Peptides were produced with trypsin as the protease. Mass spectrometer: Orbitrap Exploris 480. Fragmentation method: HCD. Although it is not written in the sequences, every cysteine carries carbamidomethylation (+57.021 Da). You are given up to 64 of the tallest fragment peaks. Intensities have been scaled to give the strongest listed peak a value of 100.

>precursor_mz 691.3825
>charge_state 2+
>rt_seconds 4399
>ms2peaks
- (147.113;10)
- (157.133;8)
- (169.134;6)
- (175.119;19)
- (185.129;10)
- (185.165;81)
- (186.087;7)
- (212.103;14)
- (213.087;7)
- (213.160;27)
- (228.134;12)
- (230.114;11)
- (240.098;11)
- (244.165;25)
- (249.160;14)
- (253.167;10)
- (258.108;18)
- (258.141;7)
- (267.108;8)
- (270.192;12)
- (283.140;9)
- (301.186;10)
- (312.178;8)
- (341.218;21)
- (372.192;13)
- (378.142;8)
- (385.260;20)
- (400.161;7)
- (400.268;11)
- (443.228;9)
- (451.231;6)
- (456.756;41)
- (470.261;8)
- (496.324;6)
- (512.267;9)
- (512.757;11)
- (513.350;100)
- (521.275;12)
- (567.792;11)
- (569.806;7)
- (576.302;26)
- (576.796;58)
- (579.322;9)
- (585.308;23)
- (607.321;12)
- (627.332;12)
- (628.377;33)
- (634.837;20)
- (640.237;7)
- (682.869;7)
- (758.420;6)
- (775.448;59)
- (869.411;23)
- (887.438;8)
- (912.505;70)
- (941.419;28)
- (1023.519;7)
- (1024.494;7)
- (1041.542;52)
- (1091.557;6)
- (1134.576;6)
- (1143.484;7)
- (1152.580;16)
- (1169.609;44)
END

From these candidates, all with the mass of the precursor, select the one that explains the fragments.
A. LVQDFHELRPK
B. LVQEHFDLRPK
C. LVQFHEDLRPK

B fits best. Per candidate, the matched b and y ions number 13 for A, 19 for B and 14 for C.

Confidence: very high
Interpreted peaks: y1 (147.113) | a2 (185.165) | b2 (213.160) | int(VQ) (228.134) | int(QE-28) (230.114) | int(QE-18) (240.098) | y2 (244.165) | int(QE) (258.108) | int(EH) (267.108) | int(LR) (270.192) | b3 (341.218) | int(HFD) (400.161) | y3 (400.268) | y7^2 (456.756) | b4 (470.261) | y4-17 (496.324) | y8-18^2 (512.267) | y8-17^2 (512.757) | y4 (513.350) | y8^2 (521.275) | b9^2 (569.806) | y9-18^2 (576.302) | y9-17^2 (576.796) | a5 (579.322) | y9^2 (585.308) | b5 (607.321) | y5 (628.377) | y10^2 (634.837) | p-17^2 (682.869) | y6-17 (758.420) | y6 (775.448) | b7 (869.411) | y7 (912.505) | y8 (1041.542) | y9-17 (1152.580) | y9 (1169.609)